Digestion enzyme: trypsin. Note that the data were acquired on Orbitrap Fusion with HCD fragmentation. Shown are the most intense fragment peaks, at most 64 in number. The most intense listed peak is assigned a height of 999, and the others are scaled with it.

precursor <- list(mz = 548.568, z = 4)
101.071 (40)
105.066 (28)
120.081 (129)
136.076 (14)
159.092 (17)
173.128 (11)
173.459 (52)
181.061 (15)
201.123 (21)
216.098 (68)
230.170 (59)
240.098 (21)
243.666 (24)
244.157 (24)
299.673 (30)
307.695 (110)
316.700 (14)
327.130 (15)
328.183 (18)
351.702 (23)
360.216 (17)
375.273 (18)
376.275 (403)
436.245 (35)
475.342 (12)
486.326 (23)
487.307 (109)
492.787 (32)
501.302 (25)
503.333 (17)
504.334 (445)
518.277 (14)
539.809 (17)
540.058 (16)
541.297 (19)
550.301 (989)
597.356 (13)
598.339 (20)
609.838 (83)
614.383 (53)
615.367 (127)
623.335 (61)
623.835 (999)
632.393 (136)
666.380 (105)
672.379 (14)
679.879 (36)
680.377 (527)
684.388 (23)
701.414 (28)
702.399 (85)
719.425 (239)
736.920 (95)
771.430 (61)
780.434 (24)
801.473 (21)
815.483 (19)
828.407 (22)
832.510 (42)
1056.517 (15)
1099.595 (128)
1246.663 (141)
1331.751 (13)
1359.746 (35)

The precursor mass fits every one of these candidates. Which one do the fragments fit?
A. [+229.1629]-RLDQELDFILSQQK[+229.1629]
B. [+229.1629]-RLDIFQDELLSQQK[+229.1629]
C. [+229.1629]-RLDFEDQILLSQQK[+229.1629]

A

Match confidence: very high, 99%
Matched peaks:
623.835: b8 2+
550.301: b7 2+
680.377: b9 2+
504.334: y2
376.275: y1
719.425: y4
1246.663: b8
632.393: y3
120.081: immonium F
1099.595: b7
615.367: y3-NH3
307.695: b3 2+
487.307: y2-NH3
736.920: b10 2+
702.399: y4-NH3
216.098: internal SQ
771.430: b11-H2O 2+
230.170: cleaved tag
614.383: b3
832.510: y5
101.071: immonium Q
436.245: b5 2+
1359.746: b9
492.787: b6 2+
701.414: y4-H2O
780.434: b11 2+
244.157: y2-NH3 2+
486.326: y2-H2O
351.702: y4-NH3 2+
201.123: internal LS
815.483: y5-NH3
541.297: b7-H2O 2+
360.216: y4 2+
316.700: y3 2+
1331.751: a9
597.356: b3-NH3
173.128: internal LS-CO